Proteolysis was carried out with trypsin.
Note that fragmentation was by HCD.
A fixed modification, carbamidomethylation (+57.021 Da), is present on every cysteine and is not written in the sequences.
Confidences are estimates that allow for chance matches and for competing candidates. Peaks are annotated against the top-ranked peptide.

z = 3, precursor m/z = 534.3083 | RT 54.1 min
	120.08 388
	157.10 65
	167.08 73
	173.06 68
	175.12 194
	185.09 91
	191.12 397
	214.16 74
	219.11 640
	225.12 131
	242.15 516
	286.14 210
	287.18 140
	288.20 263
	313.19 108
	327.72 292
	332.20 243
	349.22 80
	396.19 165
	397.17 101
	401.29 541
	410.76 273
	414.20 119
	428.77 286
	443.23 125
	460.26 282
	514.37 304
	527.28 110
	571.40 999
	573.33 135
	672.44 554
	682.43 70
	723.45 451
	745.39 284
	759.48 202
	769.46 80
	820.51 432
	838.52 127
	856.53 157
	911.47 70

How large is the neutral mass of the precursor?
1599.903 Da. Working: subtract the proton mass 1.00728 from the m/z, then multiply by 3.

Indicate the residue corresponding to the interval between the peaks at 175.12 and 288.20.
Taking the difference yields 113.08, in agreement with leucine or isoleucine (L/I), residue mass 113.08.

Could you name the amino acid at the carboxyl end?
Arginine, R.

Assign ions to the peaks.
  175.12 y1
  288.20 y2
  401.29 y3
  514.37 y4
  571.40 y5
  672.44 y6
  759.48 y7
  856.53 y8
  428.77 y8^2
  219.11 b2
  332.20 b3
  460.26 b4
  745.39 b7
  327.72 y6-H2O^2
  838.52 y8-H2O
  443.23 b4-NH3
  911.47 b9-H2O
  191.12 a2
  157.10 int PS-CO
  167.08 int PS-H2O
  173.06 int GD
  185.09 int PS
  214.16 int LQ-CO
  242.15 int LQ
  286.14 int LGD
  313.19 int ALQ
  414.20 int QLGD
  120.08 imm F

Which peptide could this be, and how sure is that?
FALQLGDPSTGLLIR, 99%

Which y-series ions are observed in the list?
y1, y2, y3, y4, y5, y6, y7 and y8.

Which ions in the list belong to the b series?
b2, b3, b4 and b7.

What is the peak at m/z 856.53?
What appears at m/z 856.53 is y8, namely the last 8 residues (PSTGLLIR), charge 1+.

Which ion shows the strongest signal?
Peak at m/z 571.40, assigned y5: the last 5 residues (GLLIR), charge 1+.